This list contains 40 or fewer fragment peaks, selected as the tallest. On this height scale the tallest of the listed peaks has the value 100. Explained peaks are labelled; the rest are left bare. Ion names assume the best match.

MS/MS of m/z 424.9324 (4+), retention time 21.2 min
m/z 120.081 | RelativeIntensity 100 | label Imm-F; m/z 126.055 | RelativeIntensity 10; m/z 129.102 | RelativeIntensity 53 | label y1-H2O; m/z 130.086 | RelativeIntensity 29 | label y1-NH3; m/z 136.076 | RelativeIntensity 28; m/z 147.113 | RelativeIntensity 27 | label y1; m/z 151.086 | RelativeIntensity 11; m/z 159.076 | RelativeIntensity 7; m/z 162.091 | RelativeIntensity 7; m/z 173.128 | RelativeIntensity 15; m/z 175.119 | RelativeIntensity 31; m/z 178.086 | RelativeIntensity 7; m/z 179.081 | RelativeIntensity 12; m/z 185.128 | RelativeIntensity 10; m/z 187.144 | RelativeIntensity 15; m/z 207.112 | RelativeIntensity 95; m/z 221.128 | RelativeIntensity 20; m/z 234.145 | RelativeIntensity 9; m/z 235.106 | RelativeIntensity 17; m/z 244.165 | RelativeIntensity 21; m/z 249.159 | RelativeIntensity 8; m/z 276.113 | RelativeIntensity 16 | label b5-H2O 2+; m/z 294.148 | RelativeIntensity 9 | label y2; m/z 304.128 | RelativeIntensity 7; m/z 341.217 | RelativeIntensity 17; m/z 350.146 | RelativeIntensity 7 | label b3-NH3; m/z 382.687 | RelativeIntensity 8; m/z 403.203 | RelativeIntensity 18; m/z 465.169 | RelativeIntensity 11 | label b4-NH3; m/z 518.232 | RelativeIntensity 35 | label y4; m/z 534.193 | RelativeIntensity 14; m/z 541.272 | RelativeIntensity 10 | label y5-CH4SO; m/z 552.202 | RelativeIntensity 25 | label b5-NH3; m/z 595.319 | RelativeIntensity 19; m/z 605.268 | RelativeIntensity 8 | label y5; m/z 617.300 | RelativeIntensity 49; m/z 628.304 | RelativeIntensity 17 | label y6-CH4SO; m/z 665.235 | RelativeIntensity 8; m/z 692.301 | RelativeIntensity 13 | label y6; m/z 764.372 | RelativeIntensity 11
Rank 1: QTHDSMASFSSSHM(ox)K
Confidence: 0.90
Formula: C68H105N21O26S2
Theoretical neutral mass: 1695.6981 Da
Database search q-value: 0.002
From protein: Cell division control protein 24 (CDC24, P11433)
Protein positions: 712-726
Protein's organism: Saccharomyces cerevisiae
Residues whose order the peaks leave open: Q1-F9, S12-H13

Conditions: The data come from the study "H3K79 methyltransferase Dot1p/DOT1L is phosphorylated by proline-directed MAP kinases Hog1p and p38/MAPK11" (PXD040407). The sample was obtained from Saccharomyces cerevisiae. Conditions of this sample: material: purified Dot1p protein (gel band). Protein digestion was performed with trypsin. The instrument in this experiment was Q Exactive HF.